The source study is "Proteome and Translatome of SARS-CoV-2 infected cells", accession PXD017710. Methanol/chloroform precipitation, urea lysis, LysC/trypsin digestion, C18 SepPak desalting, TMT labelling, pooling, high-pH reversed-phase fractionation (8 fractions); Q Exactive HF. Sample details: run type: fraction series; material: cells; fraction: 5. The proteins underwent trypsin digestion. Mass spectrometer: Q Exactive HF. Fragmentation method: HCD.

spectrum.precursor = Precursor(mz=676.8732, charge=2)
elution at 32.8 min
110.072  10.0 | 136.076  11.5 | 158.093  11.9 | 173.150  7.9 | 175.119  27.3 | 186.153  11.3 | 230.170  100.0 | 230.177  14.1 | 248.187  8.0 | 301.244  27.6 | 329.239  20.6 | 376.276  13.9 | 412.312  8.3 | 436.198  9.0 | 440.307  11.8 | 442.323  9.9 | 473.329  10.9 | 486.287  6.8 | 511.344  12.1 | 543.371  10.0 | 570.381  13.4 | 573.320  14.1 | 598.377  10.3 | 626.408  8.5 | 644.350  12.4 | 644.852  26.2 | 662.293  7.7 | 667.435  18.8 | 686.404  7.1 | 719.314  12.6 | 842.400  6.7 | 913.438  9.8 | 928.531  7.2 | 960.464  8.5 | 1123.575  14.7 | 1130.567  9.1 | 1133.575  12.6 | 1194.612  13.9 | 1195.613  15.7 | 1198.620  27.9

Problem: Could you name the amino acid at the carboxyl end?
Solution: Arginine, i.e. R.

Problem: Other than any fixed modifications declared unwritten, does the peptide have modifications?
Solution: Yes. Present: a TMT 6/10/11-plex tag on the N-terminus.

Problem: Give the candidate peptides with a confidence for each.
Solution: [+229.1629]-PLASTTQYSR (prob. 0.99)

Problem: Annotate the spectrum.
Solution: 230.170 (tag ion), 175.119 (y1), 570.381 (a4), 511.344 (b3), 158.093 (y1-NH3), 440.307 (b2), 136.076 (immonium Y), 598.377 (b4), 913.438 (y8), 412.312 (a2), 928.531 (b7), 842.400 (y7)

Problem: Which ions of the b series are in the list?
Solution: b2, b3, b4 and b7.

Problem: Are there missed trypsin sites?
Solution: No missed cleavages.